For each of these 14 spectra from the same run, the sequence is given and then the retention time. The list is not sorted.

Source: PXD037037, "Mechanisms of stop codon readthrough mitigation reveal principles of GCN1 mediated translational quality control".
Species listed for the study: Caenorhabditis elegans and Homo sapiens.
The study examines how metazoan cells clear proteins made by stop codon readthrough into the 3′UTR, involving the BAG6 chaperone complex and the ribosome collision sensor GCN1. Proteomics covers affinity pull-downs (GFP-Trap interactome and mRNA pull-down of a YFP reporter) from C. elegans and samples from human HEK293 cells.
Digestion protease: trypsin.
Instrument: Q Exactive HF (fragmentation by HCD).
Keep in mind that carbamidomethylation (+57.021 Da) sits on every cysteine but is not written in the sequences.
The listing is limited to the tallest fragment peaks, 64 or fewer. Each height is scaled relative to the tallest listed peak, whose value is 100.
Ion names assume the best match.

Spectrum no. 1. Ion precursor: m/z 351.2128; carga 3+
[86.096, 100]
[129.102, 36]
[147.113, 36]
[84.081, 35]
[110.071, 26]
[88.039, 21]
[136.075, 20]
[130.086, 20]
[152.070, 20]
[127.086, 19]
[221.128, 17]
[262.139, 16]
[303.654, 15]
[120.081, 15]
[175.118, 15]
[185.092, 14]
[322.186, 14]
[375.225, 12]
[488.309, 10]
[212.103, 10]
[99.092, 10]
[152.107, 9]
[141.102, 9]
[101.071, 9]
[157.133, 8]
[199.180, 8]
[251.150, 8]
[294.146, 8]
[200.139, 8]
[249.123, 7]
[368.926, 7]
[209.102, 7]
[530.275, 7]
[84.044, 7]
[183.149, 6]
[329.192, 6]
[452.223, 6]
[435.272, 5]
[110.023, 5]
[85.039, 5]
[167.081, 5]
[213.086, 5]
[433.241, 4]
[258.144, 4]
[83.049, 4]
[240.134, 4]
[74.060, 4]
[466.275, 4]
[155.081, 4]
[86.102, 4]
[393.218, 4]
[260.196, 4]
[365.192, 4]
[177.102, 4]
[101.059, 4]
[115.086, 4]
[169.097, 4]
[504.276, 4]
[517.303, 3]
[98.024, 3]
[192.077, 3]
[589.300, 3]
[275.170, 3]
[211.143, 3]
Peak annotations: 147.113 -> y1 +K; 74.060 -> y1++; 275.170 -> y2 +Q; 433.241 -> y4 +SA; 504.276 -> y5 +A; 322.186 -> b3 +LAH; 435.272 -> b4 +L; 129.102 -> y1-H2O; 130.086 -> y1-NH3; 258.144 -> y2-NH3; 157.133 -> a2; 84.044 -> immonium Q-NH3; 84.081 -> immonium K-NH3; 86.096 -> immonium L/I; 101.071 -> immonium Q; 110.071 -> immonium H
ID: LAHLLASAQK (confidence 99%)
RT (min): 28.4

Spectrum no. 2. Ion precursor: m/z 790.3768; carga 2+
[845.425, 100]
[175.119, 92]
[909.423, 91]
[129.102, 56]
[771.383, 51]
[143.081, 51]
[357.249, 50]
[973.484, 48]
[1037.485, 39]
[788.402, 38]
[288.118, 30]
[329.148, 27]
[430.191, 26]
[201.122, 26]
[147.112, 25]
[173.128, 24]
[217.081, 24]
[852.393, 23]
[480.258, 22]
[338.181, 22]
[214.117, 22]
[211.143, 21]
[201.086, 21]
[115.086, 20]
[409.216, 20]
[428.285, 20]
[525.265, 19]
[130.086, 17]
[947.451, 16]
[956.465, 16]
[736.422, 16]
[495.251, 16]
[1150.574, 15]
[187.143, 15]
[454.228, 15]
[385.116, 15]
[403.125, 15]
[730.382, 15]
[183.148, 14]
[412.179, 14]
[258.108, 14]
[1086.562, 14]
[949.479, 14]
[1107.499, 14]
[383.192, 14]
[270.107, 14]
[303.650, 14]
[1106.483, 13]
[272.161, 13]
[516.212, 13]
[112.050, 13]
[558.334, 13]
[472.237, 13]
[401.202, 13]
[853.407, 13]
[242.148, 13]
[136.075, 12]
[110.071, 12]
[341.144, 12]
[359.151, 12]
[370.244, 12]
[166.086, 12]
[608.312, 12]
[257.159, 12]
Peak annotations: 175.119 -> y1 +R; 338.181 -> y2 +Y; 409.216 -> y3 +A; 480.258 -> y4 +A; 608.312 -> y5 +Q; 852.393 -> y7 +PM(ox); 909.423 -> y8 +G; 1037.485 -> y9 +Q; 1150.574 -> y10 +L; 143.081 -> b2 +AA; 214.117 -> b3 +A; 329.148 -> b4 +D; 430.191 -> b5 +T; 788.402 -> y7-CH4SO; 845.425 -> y8-CH4SO; 973.484 -> y9-CH4SO; 1086.562 -> y10-CH4SO; 412.179 -> b5-H2O; 525.265 -> b6-H2O; 115.086 -> a2; 258.108 -> int(AAD); 270.107 -> int(ADT-H2O); 288.118 -> int(ADT); 401.202 -> int(ADTL); 136.075 -> immonium Y
ID: AAADTLQGPM(ox)QAAYR (confidence 99%)
RT (min): 41.1

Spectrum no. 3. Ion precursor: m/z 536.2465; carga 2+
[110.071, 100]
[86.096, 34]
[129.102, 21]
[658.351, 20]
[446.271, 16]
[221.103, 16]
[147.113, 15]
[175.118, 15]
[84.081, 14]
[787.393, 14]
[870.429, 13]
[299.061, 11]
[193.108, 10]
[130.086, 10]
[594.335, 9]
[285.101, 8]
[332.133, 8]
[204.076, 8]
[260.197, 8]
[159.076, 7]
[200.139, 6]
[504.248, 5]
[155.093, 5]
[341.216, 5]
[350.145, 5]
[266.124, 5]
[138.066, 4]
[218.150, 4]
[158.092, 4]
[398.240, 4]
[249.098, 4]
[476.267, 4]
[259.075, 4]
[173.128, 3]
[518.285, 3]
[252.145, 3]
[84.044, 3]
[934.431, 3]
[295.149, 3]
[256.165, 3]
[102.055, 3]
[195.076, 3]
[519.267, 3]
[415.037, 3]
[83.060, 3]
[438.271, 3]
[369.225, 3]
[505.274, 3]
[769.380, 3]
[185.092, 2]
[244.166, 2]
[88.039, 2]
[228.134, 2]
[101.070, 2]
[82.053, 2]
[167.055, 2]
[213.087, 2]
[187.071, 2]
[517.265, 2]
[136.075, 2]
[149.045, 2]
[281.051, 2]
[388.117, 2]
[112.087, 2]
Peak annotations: 175.118 -> y1 +R; 446.271 -> y4 +LSA; 658.351 -> y6 +PD; 787.393 -> y7 +E; 934.431 -> y8 +M(ox); 285.101 -> b2 +HM(ox); 158.092 -> y1-NH3; 769.380 -> y7-H2O; 870.429 -> y8-CH4SO; 221.103 -> b2-CH4SO; 350.145 -> b3-CH4SO; 504.248 -> precursor-CH4SO++; 159.076 -> int(SA); 185.092 -> int(PD-CO); 213.087 -> int(PD); 84.044 -> immonium E-H2O; 86.096 -> immonium L/I; 88.039 -> immonium D; 102.055 -> immonium E; 110.071 -> immonium H; 112.087 -> immonium R-NH3
ID: HM(ox)EPDLSAR (confidence 99%)
RT (min): 18.0

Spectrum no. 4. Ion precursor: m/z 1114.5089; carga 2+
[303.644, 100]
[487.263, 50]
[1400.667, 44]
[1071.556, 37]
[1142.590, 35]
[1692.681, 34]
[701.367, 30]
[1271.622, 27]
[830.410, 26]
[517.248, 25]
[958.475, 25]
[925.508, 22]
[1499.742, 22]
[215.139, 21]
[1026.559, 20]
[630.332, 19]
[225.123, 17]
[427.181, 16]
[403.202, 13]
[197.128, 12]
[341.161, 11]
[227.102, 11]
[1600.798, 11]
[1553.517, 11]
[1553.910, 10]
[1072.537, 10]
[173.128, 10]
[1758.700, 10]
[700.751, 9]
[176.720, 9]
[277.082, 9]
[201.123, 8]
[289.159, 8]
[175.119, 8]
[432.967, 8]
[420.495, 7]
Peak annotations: 175.119 -> y1 +R; 289.159 -> y2 +N; 403.202 -> y3 +N; 517.248 -> y4 +N; 630.332 -> y5 +I; 701.367 -> y6 +A; 830.410 -> y7 +E; 958.475 -> y8 +Q; 1071.556 -> y9 +L; 1142.590 -> y10 +A; 1271.622 -> y11 +E; 1400.667 -> y12 +E; 1499.742 -> y13 +V; 1600.798 -> y14 +T; 173.128 -> int(TV-CO); 201.123 -> int(TV); 277.082 -> int(M(ox)E)
ID: YSTM(ox)ETVEEALQEAINNNR (confidence 99%)
RT (min): 100.5

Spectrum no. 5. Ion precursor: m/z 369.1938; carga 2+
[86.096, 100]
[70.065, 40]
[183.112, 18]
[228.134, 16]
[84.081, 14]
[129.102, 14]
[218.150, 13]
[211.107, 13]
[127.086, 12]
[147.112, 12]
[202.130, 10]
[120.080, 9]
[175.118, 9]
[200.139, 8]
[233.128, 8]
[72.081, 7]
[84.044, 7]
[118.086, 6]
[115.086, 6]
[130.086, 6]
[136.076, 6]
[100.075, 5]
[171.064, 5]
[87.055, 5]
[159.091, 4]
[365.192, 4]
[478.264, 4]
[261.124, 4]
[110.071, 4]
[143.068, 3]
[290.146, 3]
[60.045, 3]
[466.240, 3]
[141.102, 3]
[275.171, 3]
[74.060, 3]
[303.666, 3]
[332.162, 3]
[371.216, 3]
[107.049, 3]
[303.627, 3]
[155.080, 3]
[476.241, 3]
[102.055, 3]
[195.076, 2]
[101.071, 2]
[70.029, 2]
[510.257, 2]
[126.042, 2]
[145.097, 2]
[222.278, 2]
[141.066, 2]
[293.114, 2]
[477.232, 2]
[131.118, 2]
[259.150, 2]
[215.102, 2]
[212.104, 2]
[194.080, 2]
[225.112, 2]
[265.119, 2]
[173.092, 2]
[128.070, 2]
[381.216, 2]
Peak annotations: 147.112 -> y1 +K; 218.150 -> y2 +A; 381.216 -> y3 +Y; 510.257 -> y4 +E; 228.134 -> b3 +LGG; 129.102 -> y1-H2O; 130.086 -> y1-NH3; 200.139 -> a3; 84.044 -> immonium E-H2O; 84.081 -> immonium K-NH3; 86.096 -> immonium L/I; 102.055 -> immonium E; 136.076 -> immonium Y
ID: LGGEYAK (confidence 85%)
RT (min): 16.2

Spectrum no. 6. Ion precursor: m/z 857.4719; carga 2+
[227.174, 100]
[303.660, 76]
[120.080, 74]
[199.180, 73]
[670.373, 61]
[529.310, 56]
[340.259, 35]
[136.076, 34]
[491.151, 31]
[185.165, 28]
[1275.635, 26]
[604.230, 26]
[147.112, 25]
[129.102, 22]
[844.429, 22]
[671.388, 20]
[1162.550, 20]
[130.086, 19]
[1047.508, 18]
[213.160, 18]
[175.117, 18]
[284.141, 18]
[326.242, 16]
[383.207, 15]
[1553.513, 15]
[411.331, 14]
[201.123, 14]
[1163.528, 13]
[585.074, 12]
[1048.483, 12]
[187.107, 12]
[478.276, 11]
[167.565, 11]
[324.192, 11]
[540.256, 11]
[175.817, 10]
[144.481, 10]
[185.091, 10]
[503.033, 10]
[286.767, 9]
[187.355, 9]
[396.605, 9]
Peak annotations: 147.112 -> y1 +K; 529.310 -> y4 +PWV; 1047.508 -> y9; 1162.550 -> y10 +D; 1275.635 -> y11 +L; 227.174 -> b2 +LI; 340.259 -> b3 +I; 129.102 -> y1-H2O; 130.086 -> y1-NH3; 199.180 -> a2; 326.242 -> int(IIV); 383.207 -> int(PWV)
ID: LIIVLDSENSTPWVK (confidence 99%)
RT (min): 102.1

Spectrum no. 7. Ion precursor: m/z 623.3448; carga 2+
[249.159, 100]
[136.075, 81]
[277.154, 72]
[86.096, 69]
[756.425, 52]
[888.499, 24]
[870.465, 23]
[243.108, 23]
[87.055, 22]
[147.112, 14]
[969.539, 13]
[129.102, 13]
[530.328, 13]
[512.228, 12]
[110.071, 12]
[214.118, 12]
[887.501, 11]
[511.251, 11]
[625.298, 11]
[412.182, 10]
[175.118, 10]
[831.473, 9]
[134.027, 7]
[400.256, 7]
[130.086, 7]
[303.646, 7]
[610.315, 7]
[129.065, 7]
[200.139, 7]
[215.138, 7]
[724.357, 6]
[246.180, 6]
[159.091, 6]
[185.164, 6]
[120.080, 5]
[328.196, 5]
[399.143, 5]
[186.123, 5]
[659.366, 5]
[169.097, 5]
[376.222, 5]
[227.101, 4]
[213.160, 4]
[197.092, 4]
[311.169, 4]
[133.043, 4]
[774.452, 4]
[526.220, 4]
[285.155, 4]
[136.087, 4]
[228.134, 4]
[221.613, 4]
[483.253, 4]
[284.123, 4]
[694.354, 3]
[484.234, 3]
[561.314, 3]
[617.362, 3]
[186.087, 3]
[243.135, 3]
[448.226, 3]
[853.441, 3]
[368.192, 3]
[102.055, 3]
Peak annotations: 147.112 -> y1 +K; 246.180 -> y2 +V; 530.328 -> y5 +GQV; 659.366 -> y6 +E; 756.425 -> y7 +P; 870.465 -> y8 +N; 969.539 -> y9 +V; 277.154 -> b2 +YL; 376.222 -> b3 +V; 129.102 -> y1-H2O; 130.086 -> y1-NH3; 853.441 -> y8-NH3; 249.159 -> a2; 185.164 -> int(LV-CO); 186.087 -> int(GQ); 186.123 -> int(VN-CO); 200.139 -> int(QV-CO); 213.160 -> int(LV); 214.118 -> int(VN); 227.101 -> int(PE); 228.134 -> int(QV); 284.123 -> int(PEG); 285.155 -> int(GQV); 311.169 -> int(VNP); 412.182 -> int(PEGQ); 511.251 -> int(PEGQV); 610.315 -> int(PEGQVV); 86.096 -> immonium L/I; 87.055 -> immonium N; 102.055 -> immonium E; 136.075 -> immonium Y
ID: YLVNPEGQVVK (confidence 99%)
RT (min): 54.4

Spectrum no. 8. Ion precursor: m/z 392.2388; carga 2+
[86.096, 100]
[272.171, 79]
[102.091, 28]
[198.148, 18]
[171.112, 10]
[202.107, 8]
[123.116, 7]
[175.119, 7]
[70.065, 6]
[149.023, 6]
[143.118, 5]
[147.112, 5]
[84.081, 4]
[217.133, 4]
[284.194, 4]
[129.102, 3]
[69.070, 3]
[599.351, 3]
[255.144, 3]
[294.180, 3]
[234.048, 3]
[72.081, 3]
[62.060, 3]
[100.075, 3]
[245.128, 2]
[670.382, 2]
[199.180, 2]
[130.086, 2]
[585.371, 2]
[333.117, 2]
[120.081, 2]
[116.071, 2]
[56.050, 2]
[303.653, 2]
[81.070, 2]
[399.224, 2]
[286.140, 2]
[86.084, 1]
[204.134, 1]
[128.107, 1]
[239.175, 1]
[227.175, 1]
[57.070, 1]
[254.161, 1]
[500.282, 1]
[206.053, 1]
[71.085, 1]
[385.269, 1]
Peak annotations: 175.119 -> y1 +R; 272.171 -> y2 +P; 500.282 -> y4 +LD; 670.382 -> y6 +GL; 171.112 -> b2 +IG; 284.194 -> b3 +L; 254.161 -> y2-H2O; 255.144 -> y2-NH3; 143.118 -> a2; 199.180 -> int(LL-CO); 227.175 -> int(LL); 399.224 -> int(GLLD); 70.065 -> immonium P; 86.096 -> immonium L/I
ID: IGLLDPR (confidence 98%)
RT (min): 57.5

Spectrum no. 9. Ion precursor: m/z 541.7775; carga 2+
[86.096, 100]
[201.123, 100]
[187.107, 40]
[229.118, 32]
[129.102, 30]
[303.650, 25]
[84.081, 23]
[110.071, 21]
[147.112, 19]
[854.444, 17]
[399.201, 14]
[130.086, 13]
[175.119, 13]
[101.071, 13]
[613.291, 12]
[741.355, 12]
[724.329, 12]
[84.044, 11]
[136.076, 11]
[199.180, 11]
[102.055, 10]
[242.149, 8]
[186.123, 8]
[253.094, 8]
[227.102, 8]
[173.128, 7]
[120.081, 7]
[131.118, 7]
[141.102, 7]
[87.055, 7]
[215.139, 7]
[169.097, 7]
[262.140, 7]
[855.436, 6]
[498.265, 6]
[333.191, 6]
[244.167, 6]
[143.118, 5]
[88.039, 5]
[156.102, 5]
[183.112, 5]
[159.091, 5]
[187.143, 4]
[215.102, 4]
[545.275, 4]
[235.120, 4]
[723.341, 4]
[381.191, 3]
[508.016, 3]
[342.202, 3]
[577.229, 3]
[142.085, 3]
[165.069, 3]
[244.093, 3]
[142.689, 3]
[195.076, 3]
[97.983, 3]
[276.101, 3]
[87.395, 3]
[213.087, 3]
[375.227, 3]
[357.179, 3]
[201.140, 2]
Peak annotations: 147.112 -> y1 +K; 262.140 -> y2 +D; 399.201 -> y3 +H; 498.265 -> y4 +V; 613.291 -> y5 +D; 741.355 -> y6 +Q; 854.444 -> y7 +L; 229.118 -> b2 +DI; 342.202 -> b3 +L; 129.102 -> y1-H2O; 130.086 -> y1-NH3; 381.191 -> y3-H2O; 723.341 -> y6-H2O; 724.329 -> y6-NH3; 88.039 -> a1; 201.123 -> a2; 187.107 -> int(DV-CO); 215.102 -> int(DV); 242.149 -> int(LQ); 244.093 -> int(QD); 253.094 -> int(HD); 357.179 -> int(LQD); 84.044 -> immonium Q-NH3; 84.081 -> immonium K-NH3; 86.096 -> immonium L/I; 101.071 -> immonium Q; 110.071 -> immonium H
ID: DILQDVHDK (confidence 99%)
RT (min): 39.1

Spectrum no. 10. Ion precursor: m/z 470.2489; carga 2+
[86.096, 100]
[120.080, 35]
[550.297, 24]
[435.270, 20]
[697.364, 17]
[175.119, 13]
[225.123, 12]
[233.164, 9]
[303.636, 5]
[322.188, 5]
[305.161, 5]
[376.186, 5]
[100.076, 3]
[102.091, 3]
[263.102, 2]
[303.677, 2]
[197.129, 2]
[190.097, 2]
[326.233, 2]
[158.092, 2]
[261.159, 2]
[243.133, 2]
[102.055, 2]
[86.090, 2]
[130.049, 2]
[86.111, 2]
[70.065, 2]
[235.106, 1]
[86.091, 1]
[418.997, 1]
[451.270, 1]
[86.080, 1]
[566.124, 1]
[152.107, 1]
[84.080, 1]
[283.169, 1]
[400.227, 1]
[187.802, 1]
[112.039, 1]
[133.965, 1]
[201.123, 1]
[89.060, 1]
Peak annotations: 175.119 -> y1 +R; 322.188 -> y2 +F; 435.270 -> y3 +L; 550.297 -> y4 +D; 697.364 -> y5 +F; 130.049 -> b1 +(ac)-S; 243.133 -> b2 +L; 158.092 -> y1-NH3; 305.161 -> y2-NH3; 225.123 -> b2-H2O; 102.055 -> a1; 233.164 -> int(LF-CO); 235.106 -> int(FD-CO); 261.159 -> int(LF); 263.102 -> int(FD); 376.186 -> int(LFD); 86.096 -> immonium L/I; 120.080 -> immonium F
ID: (ac)-SLFDLFR (confidence 98%)
RT (min): 133.0

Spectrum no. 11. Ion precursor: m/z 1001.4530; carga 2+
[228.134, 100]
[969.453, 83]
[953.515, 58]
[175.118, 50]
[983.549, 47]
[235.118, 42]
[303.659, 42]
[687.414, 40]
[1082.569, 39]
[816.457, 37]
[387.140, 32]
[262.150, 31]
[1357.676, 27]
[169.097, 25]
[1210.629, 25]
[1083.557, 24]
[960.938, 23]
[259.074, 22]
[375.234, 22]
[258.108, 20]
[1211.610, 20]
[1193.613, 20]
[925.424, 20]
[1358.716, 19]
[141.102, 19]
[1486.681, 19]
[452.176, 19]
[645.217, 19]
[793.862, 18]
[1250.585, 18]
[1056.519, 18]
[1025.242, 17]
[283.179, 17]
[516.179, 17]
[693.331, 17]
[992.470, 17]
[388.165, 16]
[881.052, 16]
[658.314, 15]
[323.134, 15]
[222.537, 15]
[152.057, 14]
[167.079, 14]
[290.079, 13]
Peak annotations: 175.118 -> y1 +R; 262.150 -> y2 +S; 375.234 -> y3 +L; 687.414 -> y6 +AQL; 816.457 -> y7 +E; 953.515 -> y8 +H; 1357.676 -> y11 +FQE; 259.074 -> b2 +(pyro)-QM(ox); 516.179 -> b4 +QE; 645.217 -> b5 +E; 323.134 -> b3-CH4SO; 452.176 -> b4-CH4SO; 969.453 -> precursor-CH4SO++
ID: (pyro)-QM(ox)QEEFQEHEAQLLSR (confidence 99%)
RT (min): 67.6

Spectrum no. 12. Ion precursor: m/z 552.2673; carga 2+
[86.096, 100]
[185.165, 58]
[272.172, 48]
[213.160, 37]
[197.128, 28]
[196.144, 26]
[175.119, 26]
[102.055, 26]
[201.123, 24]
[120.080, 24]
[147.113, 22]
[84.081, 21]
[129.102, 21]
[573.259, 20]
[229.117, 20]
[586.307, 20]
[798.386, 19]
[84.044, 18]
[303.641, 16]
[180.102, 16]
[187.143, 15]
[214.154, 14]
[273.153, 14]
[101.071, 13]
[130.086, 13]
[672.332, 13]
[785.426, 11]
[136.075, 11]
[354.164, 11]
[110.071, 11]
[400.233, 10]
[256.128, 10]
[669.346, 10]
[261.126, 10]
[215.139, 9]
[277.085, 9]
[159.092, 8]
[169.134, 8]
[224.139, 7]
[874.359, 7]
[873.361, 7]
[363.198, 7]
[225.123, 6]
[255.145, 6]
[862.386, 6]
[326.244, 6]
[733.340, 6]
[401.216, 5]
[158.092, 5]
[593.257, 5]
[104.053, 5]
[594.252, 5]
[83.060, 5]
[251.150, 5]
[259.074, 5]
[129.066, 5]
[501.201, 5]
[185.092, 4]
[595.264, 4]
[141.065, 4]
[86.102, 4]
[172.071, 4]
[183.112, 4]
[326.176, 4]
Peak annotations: 175.119 -> y1 +R; 272.172 -> y2 +P; 400.233 -> y3 +Q; 586.307 -> y4 +W; 733.340 -> y5 +M(ox); 862.386 -> y6 +E; 158.092 -> y1-NH3; 255.145 -> y2-NH3; 669.346 -> y5-CH4SO; 798.386 -> y6-CH4SO; 224.139 -> b2-H2O; 225.123 -> b2-NH3; 354.164 -> b3-NH3; 501.201 -> b4-NH3; 101.071 -> a1; 214.154 -> a2; 84.044 -> immonium E-H2O; 86.096 -> immonium L/I; 102.055 -> immonium E; 104.053 -> immonium M; 159.092 -> immonium W
ID: QLEM(ox)WQPR (confidence 99%)
RT (min): 41.4

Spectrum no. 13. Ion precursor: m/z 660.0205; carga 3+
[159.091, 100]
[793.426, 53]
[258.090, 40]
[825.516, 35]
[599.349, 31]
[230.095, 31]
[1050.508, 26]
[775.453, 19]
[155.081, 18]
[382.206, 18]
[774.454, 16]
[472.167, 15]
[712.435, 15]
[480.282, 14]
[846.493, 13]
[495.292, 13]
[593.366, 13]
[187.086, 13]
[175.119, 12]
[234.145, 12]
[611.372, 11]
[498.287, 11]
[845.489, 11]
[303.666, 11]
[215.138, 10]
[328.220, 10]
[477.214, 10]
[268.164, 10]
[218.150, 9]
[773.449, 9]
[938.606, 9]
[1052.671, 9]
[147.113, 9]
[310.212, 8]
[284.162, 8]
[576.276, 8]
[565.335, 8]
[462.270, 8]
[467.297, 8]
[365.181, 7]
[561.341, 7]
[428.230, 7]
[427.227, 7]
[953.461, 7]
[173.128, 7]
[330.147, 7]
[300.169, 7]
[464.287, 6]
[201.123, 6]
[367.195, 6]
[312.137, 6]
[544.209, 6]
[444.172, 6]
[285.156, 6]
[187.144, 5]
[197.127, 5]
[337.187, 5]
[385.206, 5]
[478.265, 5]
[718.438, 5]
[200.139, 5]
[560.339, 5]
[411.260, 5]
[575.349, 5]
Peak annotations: 147.113 -> y1 +K; 218.150 -> y2 +A; 464.287 -> y4 +FV; 565.335 -> y5 +T; 793.426 -> y7 +PM; 953.461 -> y8 +C; 1050.508 -> y9 +P; 201.123 -> b2 +LS; 200.139 -> y2-H2O; 284.162 -> b3-H2O; 498.287 -> b5-H2O; 611.372 -> b6-H2O; 173.128 -> a2; 312.137 -> int(PMT-H2O); 330.147 -> int(PMT); 444.172 -> int(WPC); 477.214 -> int(PMTF); 159.091 -> immonium W
ID: LSTLTLLWPCPMTFVAK (confidence 99%)
RT (min): 131.6

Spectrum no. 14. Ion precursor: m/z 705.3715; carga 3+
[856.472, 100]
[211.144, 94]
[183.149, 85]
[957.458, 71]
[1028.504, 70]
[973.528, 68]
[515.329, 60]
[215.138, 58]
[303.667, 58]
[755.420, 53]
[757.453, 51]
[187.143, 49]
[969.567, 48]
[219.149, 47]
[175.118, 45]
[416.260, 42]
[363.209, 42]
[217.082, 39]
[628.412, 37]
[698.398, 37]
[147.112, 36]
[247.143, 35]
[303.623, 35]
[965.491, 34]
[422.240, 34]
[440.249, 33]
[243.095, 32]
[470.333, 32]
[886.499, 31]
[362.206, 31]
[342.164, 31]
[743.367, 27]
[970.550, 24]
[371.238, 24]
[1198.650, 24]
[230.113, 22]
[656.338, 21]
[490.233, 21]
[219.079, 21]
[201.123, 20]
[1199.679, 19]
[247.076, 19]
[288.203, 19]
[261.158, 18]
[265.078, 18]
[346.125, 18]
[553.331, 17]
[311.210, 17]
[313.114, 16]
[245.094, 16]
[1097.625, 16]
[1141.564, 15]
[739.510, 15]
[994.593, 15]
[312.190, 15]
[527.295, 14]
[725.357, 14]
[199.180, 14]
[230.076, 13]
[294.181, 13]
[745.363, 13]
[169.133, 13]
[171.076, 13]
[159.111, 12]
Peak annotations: 175.118 -> y1 +R; 288.203 -> y2 +L; 416.260 -> y3 +Q; 515.329 -> y4 +V; 628.412 -> y5 +L; 757.453 -> y6 +E; 886.499 -> y7 +E; 973.528 -> y8 +S; 527.295 -> b4; 656.338 -> b5 +E; 743.367 -> b6 +S; 957.458 -> b8 +VD; 1028.504 -> b9 +A; 725.357 -> b6-H2O; 346.125 -> int(EES)
ID: RQLEESVDALSEELVQLR (confidence 99%)
RT (min): 98.9